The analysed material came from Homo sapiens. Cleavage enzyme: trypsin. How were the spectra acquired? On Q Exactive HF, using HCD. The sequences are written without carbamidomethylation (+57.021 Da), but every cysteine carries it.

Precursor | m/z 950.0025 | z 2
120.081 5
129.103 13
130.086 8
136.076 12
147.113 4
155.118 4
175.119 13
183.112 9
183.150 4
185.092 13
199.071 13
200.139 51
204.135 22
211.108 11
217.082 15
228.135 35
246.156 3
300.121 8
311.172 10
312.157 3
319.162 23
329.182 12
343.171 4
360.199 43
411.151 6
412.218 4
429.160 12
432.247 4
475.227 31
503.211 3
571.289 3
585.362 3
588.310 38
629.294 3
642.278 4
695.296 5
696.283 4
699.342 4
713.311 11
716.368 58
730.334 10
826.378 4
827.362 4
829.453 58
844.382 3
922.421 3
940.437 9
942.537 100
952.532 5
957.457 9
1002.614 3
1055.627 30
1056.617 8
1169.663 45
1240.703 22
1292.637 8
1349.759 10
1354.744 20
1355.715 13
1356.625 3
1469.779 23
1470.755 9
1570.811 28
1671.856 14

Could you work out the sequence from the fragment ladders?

The precursor at m/z 950.0025, charge 2+, has a neutral mass of 1897.990 Da.

The y ions, taken from the C-terminus, build up from water plus a proton (19.018):
y1 175.119: +156.101 = R
y2 246.156: +71.037 = A
y3 360.199: +114.043 = N
y4 475.227: +115.028 = D
y5 588.310: +113.083 = L/I
y6 716.368: +128.058 = Q
y7 829.453: +113.085 = L/I
y8 942.537: +113.084 = L/I
y9 1055.627: +113.090 = L/I
y10 1169.663: +114.036 = N
y11 1240.703: +71.040 = A
y12 1354.744: +114.041 = N
y13 1469.779: +115.035 = D
y14 1570.811: +101.032 = T
y15 1671.856: +101.045 = T
What is left from the last y ion to MH+: 227.14 = maybe A + R, or L/I + N, or Q + V; order not shown

In the b series, reading runs from the N-terminus and begins at a proton (1.007):
b2 228.135: +227.128 = maybe A + R, or L/I + N, or Q + V; order not shown
b3 329.182: +101.047 = T
b(n) 730.334: +401.152 = a gap of unknown composition
b(n) 844.382: +114.048 = N
b(n) 957.457: +113.075 = L/I

What the steps support is <gap 227.128>TTDNANLLLQLDNAR; they leave the rest open. Read L as L or I.

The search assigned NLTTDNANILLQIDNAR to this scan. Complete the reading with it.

227.128 = NL (calculated 227.127)
Whole peptide: calculated 1897.986 Da, measured 1897.990.

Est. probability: 0.99
Interpreted peaks: 175.119 [y_1] | 199.071 [TD-H2O internal] | 200.139 [a_2] | 211.108 [b_2-NH3] | 217.082 [TD internal] | 228.135 [b_2] | 246.156 [y_2] | 311.172 [b_3-H2O] | 312.157 [b_3-NH3] | 329.182 [b_3] | 343.171 [y_3-NH3] | 360.199 [y_3] | 412.218 [b_4-H2O] | 475.227 [y_4] | 571.289 [y_5-NH3] | 588.310 [y_5] | 642.278 [b_6-NH3] | 699.342 [y_6-NH3] | 713.311 [b_7-NH3] | 716.368 [y_6] | 730.334 [b_7] | 829.453 [y_7] | 844.382 [b_8] | 940.437 [b_9-NH3] | 942.537 [y_8] | 957.457 [b_9] | 1055.627 [y_9] | 1169.663 [y_10] | 1240.703 [y_11] | 1354.744 [y_12] | 1469.779 [y_13] | 1570.811 [y_14] | 1671.856 [y_15]